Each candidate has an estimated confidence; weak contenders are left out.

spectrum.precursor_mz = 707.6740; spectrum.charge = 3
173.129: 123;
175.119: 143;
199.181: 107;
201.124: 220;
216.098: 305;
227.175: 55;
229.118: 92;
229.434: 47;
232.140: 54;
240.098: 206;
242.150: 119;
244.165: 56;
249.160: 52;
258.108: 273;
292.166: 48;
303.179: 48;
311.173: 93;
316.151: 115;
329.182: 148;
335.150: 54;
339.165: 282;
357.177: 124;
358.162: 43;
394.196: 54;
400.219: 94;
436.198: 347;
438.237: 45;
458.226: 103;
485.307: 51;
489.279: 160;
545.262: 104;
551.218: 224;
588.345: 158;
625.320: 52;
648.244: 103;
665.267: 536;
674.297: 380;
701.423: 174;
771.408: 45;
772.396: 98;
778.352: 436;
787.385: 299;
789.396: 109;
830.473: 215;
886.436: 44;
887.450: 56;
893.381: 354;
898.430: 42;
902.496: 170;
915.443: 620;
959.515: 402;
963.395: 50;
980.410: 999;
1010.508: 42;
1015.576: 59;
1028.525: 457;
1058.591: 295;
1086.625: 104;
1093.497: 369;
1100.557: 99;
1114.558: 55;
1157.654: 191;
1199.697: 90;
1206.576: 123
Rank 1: KETADELQLLSDLNDTC(cam)R
Est. probability: 99%
Mods: carbamidomethylation on C17 | Formula: C86H145N25O35S | Calculated mass: 2120.0056 Da | Mass error: -2.5 ppm | Bond coverage: 12 of 17 | From protein: TOM1-like protein 2 (tmyb-1, Q95QX5) | Location: 279-296 | Taxon: Caenorhabditis elegans | Measured neutral mass: 2120.000 Da
Ion assignments:
mz,ion
980.41,y8
915.44,b8
665.27,y5
1028.53,b9
778.35,y6
674.30,b6
1093.50,y9
893.38,y7
436.20,y3
787.39,b7
201.12,internal LS
175.12,y1
1206.58,y10
173.13,internal LS-CO
242.15,internal LQ
316.15,internal LSD
199.18,internal LL-CO
545.26,b5
458.23,b8++
648.24,y5-NH3
229.12,internal DL
887.45,a8
227.18,internal LL
394.20,b7++
335.15,y2
358.16,internal DEL
1010.51,b9-H2O

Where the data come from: Species of origin: Caenorhabditis elegans. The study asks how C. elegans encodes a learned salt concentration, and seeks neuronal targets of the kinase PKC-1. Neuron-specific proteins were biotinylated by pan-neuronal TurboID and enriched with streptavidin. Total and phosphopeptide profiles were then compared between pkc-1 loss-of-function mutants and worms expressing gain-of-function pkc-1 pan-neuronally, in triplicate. Recorded for this sample: material: whole animals, neuronal proteins labelled by TurboID; genotype: pkc-1(nj3) loss of function; pan-neuronal TurboID; time: young adult; extract: streptavidin-enriched proteins, total peptides. The digesting enzyme was trypsin. Run on Q Exactive HF, fragmented with HCD.